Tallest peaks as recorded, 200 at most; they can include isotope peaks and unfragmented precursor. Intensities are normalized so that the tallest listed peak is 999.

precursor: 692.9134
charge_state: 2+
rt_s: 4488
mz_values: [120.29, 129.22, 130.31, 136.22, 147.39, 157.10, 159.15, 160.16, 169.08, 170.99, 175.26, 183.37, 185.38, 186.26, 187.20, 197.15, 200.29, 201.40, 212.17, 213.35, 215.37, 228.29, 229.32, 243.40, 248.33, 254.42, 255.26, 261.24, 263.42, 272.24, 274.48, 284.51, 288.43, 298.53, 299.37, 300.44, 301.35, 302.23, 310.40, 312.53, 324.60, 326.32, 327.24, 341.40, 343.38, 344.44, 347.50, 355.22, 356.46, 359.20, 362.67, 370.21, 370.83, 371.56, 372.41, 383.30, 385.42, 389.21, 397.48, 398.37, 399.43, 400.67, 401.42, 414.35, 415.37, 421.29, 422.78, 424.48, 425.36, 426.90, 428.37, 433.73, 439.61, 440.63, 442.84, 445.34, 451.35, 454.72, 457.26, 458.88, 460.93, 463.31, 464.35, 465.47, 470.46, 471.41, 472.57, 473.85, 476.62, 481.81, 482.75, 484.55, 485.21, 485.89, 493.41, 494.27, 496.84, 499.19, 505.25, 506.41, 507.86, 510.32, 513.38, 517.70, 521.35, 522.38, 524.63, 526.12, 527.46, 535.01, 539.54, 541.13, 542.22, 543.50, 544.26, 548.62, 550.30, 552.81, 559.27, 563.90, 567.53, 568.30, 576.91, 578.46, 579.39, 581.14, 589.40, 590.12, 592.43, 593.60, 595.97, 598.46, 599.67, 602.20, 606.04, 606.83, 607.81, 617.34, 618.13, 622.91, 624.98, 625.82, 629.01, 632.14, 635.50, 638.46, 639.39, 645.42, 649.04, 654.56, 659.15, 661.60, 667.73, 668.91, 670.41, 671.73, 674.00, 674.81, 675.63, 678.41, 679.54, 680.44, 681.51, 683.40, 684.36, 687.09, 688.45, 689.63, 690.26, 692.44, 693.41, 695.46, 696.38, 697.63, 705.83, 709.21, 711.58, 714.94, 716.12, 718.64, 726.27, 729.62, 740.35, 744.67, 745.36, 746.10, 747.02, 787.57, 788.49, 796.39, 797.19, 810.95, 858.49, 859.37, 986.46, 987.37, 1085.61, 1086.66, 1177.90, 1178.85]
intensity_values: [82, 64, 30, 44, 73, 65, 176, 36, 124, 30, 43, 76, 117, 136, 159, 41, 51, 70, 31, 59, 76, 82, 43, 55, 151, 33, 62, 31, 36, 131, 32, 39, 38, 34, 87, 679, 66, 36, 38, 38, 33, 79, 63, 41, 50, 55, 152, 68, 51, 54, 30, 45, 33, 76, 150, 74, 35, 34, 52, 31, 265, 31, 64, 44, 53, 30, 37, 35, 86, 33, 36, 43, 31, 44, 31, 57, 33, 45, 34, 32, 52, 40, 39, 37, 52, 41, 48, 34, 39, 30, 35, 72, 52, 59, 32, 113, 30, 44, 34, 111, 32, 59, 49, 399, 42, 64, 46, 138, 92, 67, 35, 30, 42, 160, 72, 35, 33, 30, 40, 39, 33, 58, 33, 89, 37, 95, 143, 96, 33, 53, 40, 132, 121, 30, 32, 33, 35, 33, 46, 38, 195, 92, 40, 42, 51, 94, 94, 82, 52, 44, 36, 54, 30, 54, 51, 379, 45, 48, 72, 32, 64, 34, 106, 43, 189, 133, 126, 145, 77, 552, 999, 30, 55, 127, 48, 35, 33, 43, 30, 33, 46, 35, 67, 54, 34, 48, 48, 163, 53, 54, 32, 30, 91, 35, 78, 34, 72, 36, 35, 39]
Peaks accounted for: 147.39: y_1; 248.33: y_2; 347.50: y_3; 517.70: y_5; 688.45: y_6; 787.57: y_7; 494.27: y_9(2+); 543.50: y_10(2+); 187.20: b_2; 300.44: b_3; 399.43: b_4; 527.46: b_5; 598.46: b_6; 697.63: b_7; 129.22: y_1-H2O; 510.32: b_5-NH3; 679.54: b_7-H2O; 159.15: a_2; 272.24: a_3; 684.36: prec-H2O(2+); 788.49: y_7+i
Match: DAIVQAVK(carb)GLVTK (90%)
Modifications: carbamylation on K8; Elemental formula: C61H109N17O19; Calculated monoisotopic mass: 1383.8086 Da; Mass error: +2.7 ppm; Cleavages seen: 10 of 12; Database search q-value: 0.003; Order not shown by the fragments: D1-A2, G9-L10

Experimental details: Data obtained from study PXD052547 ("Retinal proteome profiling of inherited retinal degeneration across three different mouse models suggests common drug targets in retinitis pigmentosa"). Biological source: Mus musculus. Digest: trypsin. Instrument and fragmentation method: Orbitrap Fusion Lumos, HCD. The fragment scans are low resolution (about ±0.5 m/z).